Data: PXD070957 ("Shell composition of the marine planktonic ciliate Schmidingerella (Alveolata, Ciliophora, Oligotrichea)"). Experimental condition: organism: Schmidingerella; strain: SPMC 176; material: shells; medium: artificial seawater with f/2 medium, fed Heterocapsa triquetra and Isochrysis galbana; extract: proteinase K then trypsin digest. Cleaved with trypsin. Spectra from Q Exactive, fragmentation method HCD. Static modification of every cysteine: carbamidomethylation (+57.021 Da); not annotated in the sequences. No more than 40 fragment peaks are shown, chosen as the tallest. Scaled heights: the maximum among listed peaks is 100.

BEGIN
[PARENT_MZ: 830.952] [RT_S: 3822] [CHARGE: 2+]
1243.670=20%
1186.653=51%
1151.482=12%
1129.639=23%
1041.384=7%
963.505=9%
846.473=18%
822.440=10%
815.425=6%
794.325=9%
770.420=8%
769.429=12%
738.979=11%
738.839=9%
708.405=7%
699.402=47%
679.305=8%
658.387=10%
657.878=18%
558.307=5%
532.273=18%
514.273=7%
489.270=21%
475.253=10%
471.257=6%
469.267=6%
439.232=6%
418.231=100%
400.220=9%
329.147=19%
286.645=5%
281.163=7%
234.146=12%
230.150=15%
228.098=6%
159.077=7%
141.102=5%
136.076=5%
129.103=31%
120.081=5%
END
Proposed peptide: SASTKGPSVFPLAPSSK
P(correct): 99%
Alternatives: nothing close
Theoretical neutral mass: 1659.8832 Da
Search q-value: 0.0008
Order not fixed by the main ion series: S1-A2, P7-V9, P11-L12, P14-S15, S16-K17
Peak labels:
- 418.231: y4
- 1186.653: y12
- 699.402: y7
- 129.103: y1-H2O
- 1129.639: y11
- 489.270: y5
- 1243.670: b13
- 329.147: b4-H2O
- 846.473: y8
- 532.273: b6
- 657.878: y13(2+)
- 230.150: int(TK)
- 234.146: y2
- 822.440: parent-NH3(2+)
- 475.253: b5
- 400.220: y4-H2O
- 159.077: b2
- 708.405: y14(2+)
- 471.257: y5-H2O
- 228.098: b3-H2O
- 815.425: b9
- 120.081: imm. F